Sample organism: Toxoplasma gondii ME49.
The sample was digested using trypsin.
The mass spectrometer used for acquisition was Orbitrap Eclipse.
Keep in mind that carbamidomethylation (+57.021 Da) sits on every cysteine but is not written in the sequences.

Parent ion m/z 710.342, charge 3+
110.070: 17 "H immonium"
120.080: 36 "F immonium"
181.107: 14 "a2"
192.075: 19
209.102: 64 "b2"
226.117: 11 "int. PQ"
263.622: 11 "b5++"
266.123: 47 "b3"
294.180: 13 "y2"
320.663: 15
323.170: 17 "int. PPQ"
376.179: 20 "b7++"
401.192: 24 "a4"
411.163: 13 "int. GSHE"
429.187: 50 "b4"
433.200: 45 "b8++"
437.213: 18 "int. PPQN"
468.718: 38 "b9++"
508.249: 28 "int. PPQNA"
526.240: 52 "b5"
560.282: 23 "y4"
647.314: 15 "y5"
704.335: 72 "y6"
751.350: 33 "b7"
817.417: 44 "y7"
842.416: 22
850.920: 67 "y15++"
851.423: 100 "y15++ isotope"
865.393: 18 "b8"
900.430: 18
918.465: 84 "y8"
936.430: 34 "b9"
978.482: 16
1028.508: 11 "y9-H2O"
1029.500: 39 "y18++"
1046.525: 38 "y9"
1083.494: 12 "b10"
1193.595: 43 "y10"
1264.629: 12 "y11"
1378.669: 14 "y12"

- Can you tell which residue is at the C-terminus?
  Lysine, written K.

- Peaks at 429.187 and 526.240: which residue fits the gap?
  Between the peaks lies a gap of 97.053, matching proline (P), for which the residue mass is 97.053.

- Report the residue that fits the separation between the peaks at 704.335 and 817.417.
  Observed difference: 113.082. Matching residue: leucine or isoleucine (L/I). Residue mass: 113.084.

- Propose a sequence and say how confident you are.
  1. AHGYPPQNAFQTLGSHEFK [0.99]